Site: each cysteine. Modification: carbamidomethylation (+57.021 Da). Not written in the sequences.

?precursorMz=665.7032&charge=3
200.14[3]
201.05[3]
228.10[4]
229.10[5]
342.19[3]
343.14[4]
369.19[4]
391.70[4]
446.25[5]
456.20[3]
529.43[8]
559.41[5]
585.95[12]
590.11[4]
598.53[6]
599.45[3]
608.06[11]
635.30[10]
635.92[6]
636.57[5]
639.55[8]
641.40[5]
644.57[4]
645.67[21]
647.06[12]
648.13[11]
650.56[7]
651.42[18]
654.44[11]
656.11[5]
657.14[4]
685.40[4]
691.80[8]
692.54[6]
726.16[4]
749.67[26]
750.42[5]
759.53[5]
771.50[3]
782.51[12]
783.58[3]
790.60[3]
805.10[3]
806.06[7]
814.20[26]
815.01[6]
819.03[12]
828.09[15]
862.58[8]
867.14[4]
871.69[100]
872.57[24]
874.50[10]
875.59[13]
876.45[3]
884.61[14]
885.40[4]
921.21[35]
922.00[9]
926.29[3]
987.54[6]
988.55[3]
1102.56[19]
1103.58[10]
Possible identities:
1. GPVDEDLVLGVTLIADGRR | 90%
Modifications: none; Elemental formula: C86H147N25O29; Bond coverage: 10 of 18; Species: Mycobacterium tuberculosis; Neutral mass: 1994.088 Da; Stretches of unproven order: G10-T12, L13-R19
Identified fragments:
mz,ion
871.69,y16²⁺
921.21,y17²⁺
814.20,y15²⁺
749.67,y14²⁺
884.61,y8-NH3
782.51,y7-H2O
647.06,y18³⁺
585.95,y11²⁺
635.30,y12²⁺
529.43,y10²⁺
691.80,y13²⁺
862.58,y16-H2O²⁺
598.53,b12²⁺
369.19,b4
783.58,y7-H2O isotope

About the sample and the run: The biological material was derived from Mycobacterium tuberculosis variant bovis BCG. The proteomes of membrane vesicles (extracellular vesicles) from Mycobacterium bovis BCG were compared between two culture conditions: static culture in Sauton's medium, used for vaccine production, and planktonic culture in Mueller-Hinton II broth. Two samples came from each condition. The sample: strain: BCG; material: membrane vesicles; extract: SDS-PAGE in-gel tryptic digest. The digestion used trypsin. Acquisition was done on LTQ Orbitrap Velos Pro. Fragment m/z values are accurate only to about 0.5.